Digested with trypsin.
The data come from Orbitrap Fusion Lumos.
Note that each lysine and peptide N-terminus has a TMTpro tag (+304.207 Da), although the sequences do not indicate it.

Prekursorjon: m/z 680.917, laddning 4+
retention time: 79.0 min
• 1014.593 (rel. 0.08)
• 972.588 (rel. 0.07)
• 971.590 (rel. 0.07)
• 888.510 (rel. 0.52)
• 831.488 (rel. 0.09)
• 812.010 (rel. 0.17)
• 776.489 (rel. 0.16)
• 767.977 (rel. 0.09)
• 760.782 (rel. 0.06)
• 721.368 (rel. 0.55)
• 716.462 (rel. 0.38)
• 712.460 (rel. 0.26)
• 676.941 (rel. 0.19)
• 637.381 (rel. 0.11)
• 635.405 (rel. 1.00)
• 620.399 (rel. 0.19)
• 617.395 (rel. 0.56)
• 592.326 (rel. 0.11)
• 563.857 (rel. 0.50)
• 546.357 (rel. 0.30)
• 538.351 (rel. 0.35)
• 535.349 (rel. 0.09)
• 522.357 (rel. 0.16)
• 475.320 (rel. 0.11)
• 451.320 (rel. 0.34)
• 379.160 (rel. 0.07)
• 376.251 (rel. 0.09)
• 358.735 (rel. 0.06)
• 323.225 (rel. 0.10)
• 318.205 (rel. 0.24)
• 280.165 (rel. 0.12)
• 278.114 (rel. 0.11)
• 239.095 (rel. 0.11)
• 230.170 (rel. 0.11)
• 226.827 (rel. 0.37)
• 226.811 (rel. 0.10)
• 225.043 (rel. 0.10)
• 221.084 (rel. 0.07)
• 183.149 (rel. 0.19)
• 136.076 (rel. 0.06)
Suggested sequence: AVAAVN(+0.98)GPIAQALIGKDAK [50%]; else AVAAVN(+0.98)GPIAQAILGKDAK [50%]
Precursor neutral mass: 2719.639 Da
Annotation, assuming the first:
y(1) +K: 451.320
y(2) +A: 522.357
y(3) +D: 637.381
y(4)++ +K: 535.349
y(5)++ +G: 563.857
y(6)++ +I: 620.399
y(7)++ +L: 676.941
y(8)++ +A: 712.460
y(9)++ +Q: 776.489
y(10)++ +A: 812.010
b(1) +A: 376.251
b(2) +V: 475.320
b(3) +A: 546.357
b(4) +A: 617.395
b(5) +V: 716.462
b(6) +N(+0.98): 831.488
b(7) +G: 888.510
y(9)-NH3++: 767.977